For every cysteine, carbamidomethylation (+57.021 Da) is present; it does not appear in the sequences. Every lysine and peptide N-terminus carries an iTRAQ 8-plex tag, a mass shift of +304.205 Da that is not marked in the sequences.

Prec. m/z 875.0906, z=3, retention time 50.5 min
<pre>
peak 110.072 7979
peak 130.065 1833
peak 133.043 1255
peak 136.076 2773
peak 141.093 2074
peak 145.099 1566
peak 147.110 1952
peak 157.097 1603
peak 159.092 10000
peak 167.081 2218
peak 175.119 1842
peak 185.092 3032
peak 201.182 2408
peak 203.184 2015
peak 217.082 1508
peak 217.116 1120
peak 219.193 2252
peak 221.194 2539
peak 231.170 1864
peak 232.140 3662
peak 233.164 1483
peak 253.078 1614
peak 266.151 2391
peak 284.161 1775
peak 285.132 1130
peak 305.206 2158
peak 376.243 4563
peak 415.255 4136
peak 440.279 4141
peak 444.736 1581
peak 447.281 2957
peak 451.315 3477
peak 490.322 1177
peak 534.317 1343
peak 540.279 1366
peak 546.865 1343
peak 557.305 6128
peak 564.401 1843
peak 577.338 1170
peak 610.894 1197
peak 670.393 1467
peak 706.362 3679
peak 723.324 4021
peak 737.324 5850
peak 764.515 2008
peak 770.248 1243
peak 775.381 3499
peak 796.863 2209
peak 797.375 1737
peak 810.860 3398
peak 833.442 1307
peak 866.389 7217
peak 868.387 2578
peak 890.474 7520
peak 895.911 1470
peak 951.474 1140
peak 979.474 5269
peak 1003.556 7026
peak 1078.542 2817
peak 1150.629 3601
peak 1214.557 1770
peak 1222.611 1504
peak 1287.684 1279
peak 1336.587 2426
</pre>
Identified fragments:
y1 +R: 175.119
y2 +G: 232.140
y5 +PVE: 557.305
y6 +I: 670.393
y7 +Y: 833.442
y8 +G: 890.474
y9 +I: 1003.556
y10 +F: 1150.629
y11 +H: 1287.684
b9: 1336.587
b10++ +H: 737.324
b11++ +F: 810.860
b13++ +IG: 895.911
y5-NH3: 540.279
Imm-H: 110.072
Imm-Y: 136.076
Hits:
#1 Q(-nh3)PSEDDDVYHFIGYIPVEGR - 35%

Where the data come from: Origin (species): Penaeus vannamei. The sample: material: hepatopancreas; treatment: white spot syndrome virus infection; time: 12 h post infection. Proteolysis was carried out with trypsin. These spectra were measured on Q Exactive HF.